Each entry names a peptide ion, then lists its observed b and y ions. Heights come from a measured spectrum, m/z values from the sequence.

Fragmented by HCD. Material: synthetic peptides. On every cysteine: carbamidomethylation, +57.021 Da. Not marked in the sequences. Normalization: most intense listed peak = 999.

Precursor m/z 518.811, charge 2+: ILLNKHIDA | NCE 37
(205.082,245) y2
(227.175,920) b2
(318.166,63) y3
(340.259,23) b3
(349.185,38) y6(2+)
(360.232,47) b6(2+)
(405.727,173) y7(2+)
(454.302,19) b4
(455.225,999) y4
(462.269,247) y8(2+)
(474.287,54) b8(2+)
(582.397,34) b5
(583.320,253) y5
(697.363,495) y6
(719.456,265) b6
(810.447,714) y7
(832.540,27) b7
(923.531,241) y8

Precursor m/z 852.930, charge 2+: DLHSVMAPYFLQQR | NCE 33
(175.119,246) y1
(229.118,127) b2
(303.178,63) y2
(366.177,749) b3
(431.236,56) y3
(453.209,464) b4
(544.320,80) y4
(552.278,182) b5
(683.318,156) b6
(691.389,44) y5
(738.874,175) y12(2+)
(754.355,145) b7
(851.408,34) b8
(951.505,999) y7
(1014.471,45) b9
(1022.542,556) y8
(1153.582,906) y9
(1252.651,401) y10
(1339.683,752) y11

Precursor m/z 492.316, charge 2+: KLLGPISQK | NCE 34
(147.113,236) y1
(242.186,176) b2
(255.176,12) b5(2+)
(275.171,129) y2
(286.674,29) y5(2+)
(311.718,5) b6(2+)
(355.270,154) b3
(362.203,611) y3
(371.727,6) y7(2+)
(412.292,90) b4
(419.263,3) b8(2+)
(475.287,58) y4
(509.345,41) b5
(572.340,341) y5
(622.429,94) b6
(629.362,757) y6
(709.461,56) b7
(742.446,999) y7
(837.519,44) b8
(855.530,418) y8

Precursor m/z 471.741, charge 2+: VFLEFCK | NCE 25
(147.113,14) y1
(247.144,321) b2
(307.143,69) y2
(348.673,27) y5(2+)
(360.228,24) b3
(422.207,48) y6(2+)
(454.212,142) y3
(489.271,7) b4
(583.254,218) y4
(696.339,999) y5
(796.370,2) b6
(843.407,308) y6

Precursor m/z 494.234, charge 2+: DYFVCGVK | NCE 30
(147.113,152) y1
(246.181,17) y2
(279.098,200) b2
(303.203,75) y3
(355.189,69) y6(2+)
(426.166,42) b3
(436.720,11) y7(2+)
(463.233,320) y4
(562.302,429) y5
(709.370,999) y6

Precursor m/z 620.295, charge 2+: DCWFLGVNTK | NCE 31
(147.113,67) y1
(248.160,104) y2
(276.065,999) b2
(362.203,352) y3
(461.272,108) y4
(462.144,338) b3
(518.293,784) y5
(562.781,10) y9(2+)
(609.213,91) b4
(631.377,739) y6
(722.297,11) b5
(778.446,911) y7
(779.318,20) b6
(964.525,822) y8

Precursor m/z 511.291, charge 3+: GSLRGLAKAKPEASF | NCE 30
(145.061,18) b2
(166.086,839) y1
(253.118,428) y2
(292.679,8) b6(2+)
(324.155,19) y3
(328.198,11) b7(2+)
(392.245,27) b8(2+)
(414.246,38) b4
(427.764,79) b9(2+)
(439.243,54) y8(2+)
(471.267,19) b5
(474.761,23) y9(2+)
(491.811,146) b10(2+)
(540.338,21) b11(2+)
(550.251,113) y5
(559.814,9) y11(2+)
(584.352,136) b6
(604.859,182) b12(2+)
(640.378,697) b13(2+)
(655.389,330) b7
(678.346,53) y6
(683.894,999) b14(2+)
(694.406,34) y13(2+)
(749.383,142) y7
(783.484,57) b8
(854.521,46) b9
(877.478,32) y8
(948.515,9) y9
(982.616,50) b10

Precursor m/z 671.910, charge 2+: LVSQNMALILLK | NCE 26
(147.113,118) y1
(213.160,531) b2
(260.197,88) y2
(300.192,61) b3
(373.281,93) y3
(486.365,74) y4
(565.834,184) y10(2+)
(670.486,323) y6
(801.527,240) y7
(915.570,493) y8
(1043.628,71) y9
(1130.660,999) y10

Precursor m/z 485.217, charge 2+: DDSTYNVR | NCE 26
(175.119,144) y1
(231.061,601) b2
(274.187,114) y2
(318.093,102) b3
(326.674,30) y5(2+)
(388.230,375) y3
(419.141,37) b4
(551.294,964) y4
(652.341,540) y5
(739.373,999) y6
(854.400,36) y7

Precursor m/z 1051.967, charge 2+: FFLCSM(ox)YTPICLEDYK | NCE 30
(147.113,82) y1
(295.144,528) b2
(310.176,236) y2
(408.228,179) b3
(425.203,80) y3
(667.330,70) y5
(827.360,311) y6
(1037.497,999) y8
(1138.545,311) y9
(1301.608,192) y10
(1448.644,66) y11

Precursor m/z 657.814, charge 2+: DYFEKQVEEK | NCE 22
(147.113,248) y1
(276.155,383) y2
(279.098,275) b2
(405.198,211) y3
(426.166,186) b3
(445.235,32) y7(2+)
(504.266,120) y4
(518.769,889) y8(2+)
(555.209,115) b4
(600.301,999) y9(2+)
(632.325,208) y5
(683.304,23) b5
(760.420,268) y6
(811.362,102) b6
(889.463,334) y7
(910.430,172) b7
(1036.531,324) y8
(1039.473,363) b8
(1168.516,295) b9

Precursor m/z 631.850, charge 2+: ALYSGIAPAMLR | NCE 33
(175.119,317) y1
(185.128,460) b2
(288.203,97) y2
(348.192,124) b3
(435.224,67) b4
(490.281,37) y4
(492.245,100) b5
(587.333,815) y5
(605.329,31) b6
(658.370,997) y6
(771.455,322) y7
(828.476,734) y8
(915.508,999) y9
(1078.571,381) y10

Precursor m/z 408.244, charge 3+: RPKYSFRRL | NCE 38
(132.102,409) y1
(254.161,999) b2
(273.163,284) b4(2+)
(288.203,277) y2
(382.256,696) b3
(468.264,298) b7(2+)
(485.285,346) y7(2+)
(533.811,866) y8(2+)
(545.319,319) b4
(632.352,200) b5
(779.420,207) b6

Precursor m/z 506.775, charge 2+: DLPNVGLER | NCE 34
(175.119,87) y1
(229.118,77) b2
(237.637,1) y4(2+)
(287.171,2) y5(2+)
(304.162,46) y2
(326.171,4) b3
(344.193,3) y6(2+)
(392.719,999) y7(2+)
(417.246,41) y3
(440.214,6) b4
(449.261,6) y8(2+)
(474.267,297) y4
(539.282,5) b5
(573.336,164) y5
(596.304,1) b6
(687.378,180) y6
(784.431,316) y7